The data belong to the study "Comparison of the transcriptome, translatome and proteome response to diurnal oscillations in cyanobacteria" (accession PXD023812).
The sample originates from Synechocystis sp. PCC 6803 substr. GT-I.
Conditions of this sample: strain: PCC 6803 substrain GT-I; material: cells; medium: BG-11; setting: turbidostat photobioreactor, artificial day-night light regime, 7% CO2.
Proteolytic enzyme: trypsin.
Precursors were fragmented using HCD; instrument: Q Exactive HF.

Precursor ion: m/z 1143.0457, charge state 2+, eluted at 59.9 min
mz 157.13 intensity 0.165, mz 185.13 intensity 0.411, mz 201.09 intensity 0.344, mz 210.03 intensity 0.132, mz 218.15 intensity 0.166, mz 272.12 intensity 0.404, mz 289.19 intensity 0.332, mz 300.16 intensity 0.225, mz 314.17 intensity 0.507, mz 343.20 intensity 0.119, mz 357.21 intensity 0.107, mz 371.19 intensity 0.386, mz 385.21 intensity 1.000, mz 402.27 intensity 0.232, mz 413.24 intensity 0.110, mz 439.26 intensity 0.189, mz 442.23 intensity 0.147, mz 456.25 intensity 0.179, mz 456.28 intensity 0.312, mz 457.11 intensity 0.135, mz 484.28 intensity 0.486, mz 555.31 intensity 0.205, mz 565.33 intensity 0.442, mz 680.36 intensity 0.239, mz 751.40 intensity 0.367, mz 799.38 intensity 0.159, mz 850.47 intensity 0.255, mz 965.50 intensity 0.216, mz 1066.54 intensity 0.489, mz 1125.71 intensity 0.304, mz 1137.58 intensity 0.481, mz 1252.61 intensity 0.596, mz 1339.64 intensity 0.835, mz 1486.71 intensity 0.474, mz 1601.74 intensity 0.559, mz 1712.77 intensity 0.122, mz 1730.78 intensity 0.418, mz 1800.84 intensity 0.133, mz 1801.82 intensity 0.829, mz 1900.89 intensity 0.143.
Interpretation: LAEAVAEDFSN(+0.98)ATDVADYLAAK
Estimated probability: 99%
PTMs: deamidation on N11
Formula: C100H153N23O38
Theoretical neutral mass: 2284.0747 Da
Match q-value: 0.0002
Protein: Argininosuccinate lyase (argH, P73257)
Precursor neutral mass: 2284.077 Da
Explained peaks:
385.21 → b4
1339.64 → y13
1801.82 → y17
1252.61 → y12
1601.74 → y15
314.17 → b3
1066.54 → y10
484.28 → b5
1137.58 → y11
1486.71 → y14
565.33 → y5
1730.78 → y16
185.13 → b2
272.12 → internal AEA
371.19 → internal AEAV
751.40 → y7
201.09 → internal AE
289.19 → y3
456.28 → a5
850.47 → y8
680.36 → y6
402.27 → y4
300.16 → internal EAV
965.50 → y9
555.31 → b6
218.15 → y2
157.13 → a2
799.38 → b8
1900.89 → y18
1712.77 → y16-18
357.21 → a4